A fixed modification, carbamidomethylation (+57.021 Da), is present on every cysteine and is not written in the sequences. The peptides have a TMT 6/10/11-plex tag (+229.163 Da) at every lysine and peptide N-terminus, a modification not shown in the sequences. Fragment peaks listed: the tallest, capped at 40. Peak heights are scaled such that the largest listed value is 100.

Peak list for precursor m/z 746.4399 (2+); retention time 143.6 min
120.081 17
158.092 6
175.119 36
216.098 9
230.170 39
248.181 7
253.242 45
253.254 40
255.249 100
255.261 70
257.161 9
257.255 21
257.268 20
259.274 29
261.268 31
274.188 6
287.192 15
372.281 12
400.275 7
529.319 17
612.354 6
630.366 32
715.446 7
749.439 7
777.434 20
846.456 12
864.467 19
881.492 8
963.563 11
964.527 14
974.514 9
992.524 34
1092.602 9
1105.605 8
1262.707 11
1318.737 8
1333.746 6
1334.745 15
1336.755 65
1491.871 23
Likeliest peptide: GLETFSQIIVR
Est. probability: 0.99
Could also be: none
PTMs: only the fixed ones
Elemental formula: C65[13C]4H115N16[15N]O19
Mass error: -0.5 ppm
Cleavages seen: 10 of 10
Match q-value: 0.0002
Source protein: Beta-hexosaminidase (MGAL_10B046843, A0A8B6FAD1)
Protein positions: 157-167
Protein's organism: Mytilus galloprovincialis
Neutral mass: 1490.865 Da
Ion assignments: 120.081 -> immonium F, 158.092 -> y1-NH3, 175.119 -> y1, 230.170 -> whole tag, 257.161 -> y2-NH3, 274.188 -> y2, 287.192 -> b1, 372.281 -> a2, 400.275 -> b2, 529.319 -> b3, 612.354 -> b4-H2O, 630.366 -> b4, 715.446 -> y6, 749.439 -> a5, 777.434 -> b5, 846.456 -> b6-H2O, 864.467 -> b6, 963.563 -> y8, 964.527 -> a7, 974.514 -> b7-H2O, 992.524 -> b7, 1092.602 -> y9, 1105.605 -> b8, 1491.871 -> parent

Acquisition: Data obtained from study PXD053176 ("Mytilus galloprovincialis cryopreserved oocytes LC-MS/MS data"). Taxonomy: Mytilus galloprovincialis. Recorded for this sample: material: oocytes; multiplexed conditions: seawater control, DMSO 1.5 M, ethylene glycol 1.5 M, each cryoprotectant with flash freezing or monitored slow freezing; fraction: 7. Protease for the digest: trypsin. The mass spectrometer was LTQ Orbitrap Elite.